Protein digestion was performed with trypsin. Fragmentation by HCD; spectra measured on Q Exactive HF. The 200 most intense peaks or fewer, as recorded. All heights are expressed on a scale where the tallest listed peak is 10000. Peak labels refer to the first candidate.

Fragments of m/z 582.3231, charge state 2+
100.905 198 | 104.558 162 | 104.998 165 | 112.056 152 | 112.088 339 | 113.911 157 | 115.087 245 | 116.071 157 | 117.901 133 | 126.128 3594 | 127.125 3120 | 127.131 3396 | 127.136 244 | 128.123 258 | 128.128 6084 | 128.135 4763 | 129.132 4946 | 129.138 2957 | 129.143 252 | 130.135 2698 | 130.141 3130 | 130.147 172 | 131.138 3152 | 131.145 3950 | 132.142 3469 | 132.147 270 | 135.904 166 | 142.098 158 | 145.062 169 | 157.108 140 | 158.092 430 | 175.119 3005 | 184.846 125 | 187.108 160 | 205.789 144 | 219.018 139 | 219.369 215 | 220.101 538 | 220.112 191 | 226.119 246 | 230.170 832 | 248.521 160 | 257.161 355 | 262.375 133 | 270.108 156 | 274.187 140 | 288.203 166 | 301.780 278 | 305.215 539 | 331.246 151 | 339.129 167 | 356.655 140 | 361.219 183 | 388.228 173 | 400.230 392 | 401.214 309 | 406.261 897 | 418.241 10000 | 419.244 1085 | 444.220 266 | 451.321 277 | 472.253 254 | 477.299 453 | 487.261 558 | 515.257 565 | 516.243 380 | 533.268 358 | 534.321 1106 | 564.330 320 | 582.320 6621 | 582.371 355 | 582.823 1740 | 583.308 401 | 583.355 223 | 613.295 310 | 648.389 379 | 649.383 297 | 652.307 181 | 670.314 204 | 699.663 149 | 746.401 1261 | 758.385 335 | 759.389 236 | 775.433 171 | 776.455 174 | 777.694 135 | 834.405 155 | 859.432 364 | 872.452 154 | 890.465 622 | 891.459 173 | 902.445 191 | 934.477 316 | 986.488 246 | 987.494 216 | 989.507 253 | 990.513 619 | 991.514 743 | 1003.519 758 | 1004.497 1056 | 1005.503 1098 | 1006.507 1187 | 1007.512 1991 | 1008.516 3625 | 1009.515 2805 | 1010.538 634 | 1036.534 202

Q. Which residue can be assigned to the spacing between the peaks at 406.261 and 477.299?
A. That is a gap of 71.038, so it matches alanine (A) (residue mass 71.037).

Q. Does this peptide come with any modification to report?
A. Yes. To be listed: a TMTpro tag on the N-terminus and deamidation on N5.

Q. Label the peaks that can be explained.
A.
- y1, 175.119
- y2, 274.187
- y3, 361.219
- y4, 418.241
- y5, 533.268
- y8, 758.385
- b1, 406.261
- b2, 477.299
- b3, 534.321
- b5, 746.401
- y1-H2O, 157.108
- y1-NH3, 158.092
- y2-NH3, 257.161
- y4-H2O, 400.230
- y4-NH3, 401.214
- y5-H2O, 515.257
- y5-NH3, 516.243
- y6-NH3, 613.295
- y7-NH3, 670.314
- b7-H2O, 872.452
- parent^2+, 582.320
- internal GS, 145.062
- internal SV, 187.108
- internal AGP, 226.119
- internal GPN[Deamidated], 270.108
- imm(R-NH3), 112.088
- cleaved tag, 305.215
- tag reporter, 126.128
- tag reporter, 127.125
- tag reporter, 127.131
- tag reporter, 127.136
- tag reporter, 128.123
- tag reporter, 128.128
- tag reporter, 128.135
- tag reporter, 129.132
- tag reporter, 129.138
- tag reporter, 129.143
- tag reporter, 130.135
- tag reporter, 130.141
- tag reporter, 130.147
- tag reporter, 131.138
- tag reporter, 131.145
- tag reporter, 132.142
- tag reporter, 132.147
- y4 M+1, 419.244
- parent^2+ M+1, 582.823
- y8 M+1, 759.389

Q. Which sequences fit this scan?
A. [TMTpro]-TAGPN[Deamidated]GSVR (99%)

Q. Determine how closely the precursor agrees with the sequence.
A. Using the theoretical m/z of 582.3206, one obtains an error of +4.3 ppm.

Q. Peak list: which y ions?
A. y1, y2, y3, y4, y5 and y8.

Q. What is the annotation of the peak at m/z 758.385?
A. The signal at m/z 758.385 is annotated y8: the last 8 residues (AGPNGSVR), charge 1+.